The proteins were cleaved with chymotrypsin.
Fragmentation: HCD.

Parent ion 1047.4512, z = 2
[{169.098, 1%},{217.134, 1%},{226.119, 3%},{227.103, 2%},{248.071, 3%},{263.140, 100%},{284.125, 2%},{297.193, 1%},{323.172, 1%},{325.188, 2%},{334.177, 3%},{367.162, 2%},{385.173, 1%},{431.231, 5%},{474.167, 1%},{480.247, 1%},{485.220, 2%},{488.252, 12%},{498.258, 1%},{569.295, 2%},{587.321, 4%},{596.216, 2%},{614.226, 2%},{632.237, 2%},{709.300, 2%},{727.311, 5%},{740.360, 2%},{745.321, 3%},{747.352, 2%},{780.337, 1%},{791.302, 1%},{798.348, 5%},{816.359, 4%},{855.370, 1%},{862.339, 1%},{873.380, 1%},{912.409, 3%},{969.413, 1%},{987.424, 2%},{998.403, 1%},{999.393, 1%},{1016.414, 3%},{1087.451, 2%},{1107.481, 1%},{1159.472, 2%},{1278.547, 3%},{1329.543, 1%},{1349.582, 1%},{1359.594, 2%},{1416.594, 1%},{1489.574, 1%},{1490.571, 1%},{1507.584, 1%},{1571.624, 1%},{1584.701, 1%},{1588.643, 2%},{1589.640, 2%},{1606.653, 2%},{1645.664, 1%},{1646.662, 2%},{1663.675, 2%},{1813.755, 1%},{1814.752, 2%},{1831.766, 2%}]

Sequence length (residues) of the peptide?
Peptide length = 21 residues.

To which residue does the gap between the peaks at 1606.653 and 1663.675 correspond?
Subtraction gives 57.022, which matches the residue mass of glycine (G) (57.021).

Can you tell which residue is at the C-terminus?
Phenylalanine, i.e. F.

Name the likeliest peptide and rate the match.
SC[Carbamidomethyl]PEGTLAGNGN[Deamidated]STC[Carbamidomethyl]VGPAPF
Match probability: 0.95

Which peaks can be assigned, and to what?
263.140	y_2
488.252	y_5
798.348	b_8-H2O
431.231	y_4
727.311	b_7-H2O
816.359	b_8
587.321	y_6
334.177	y_3
248.071	b_2
226.119	internal GPA
1278.547	y_13
745.321	b_7
614.226	b_6-H2O
1589.640	b_16-NH3
1606.653	b_16
1588.643	b_16-H2O
987.424	b_10
227.103	internal PE
1831.766	b_19
1814.752	b_19-NH3
747.352	y_7
569.295	internal PEGTLA
632.237	b_6
325.188	internal VGPA
284.125	internal PEG
1159.472	b_12
1663.675	b_17
1646.662	b_17-NH3
855.370	b_9-H2O
1329.543	b_14-H2O
169.098	internal PA
385.173	internal PEGT
1349.582	y_14
474.167	b_4
323.172	internal GPAP
969.413	b_10-H2O
1813.755	b_19-H2O
1490.571	b_15-NH3
873.380	b_9
1645.664	b_17-H2O
1507.584	b_15
498.258	internal PEGTL
1489.574	b_15-H2O
1107.481	y_11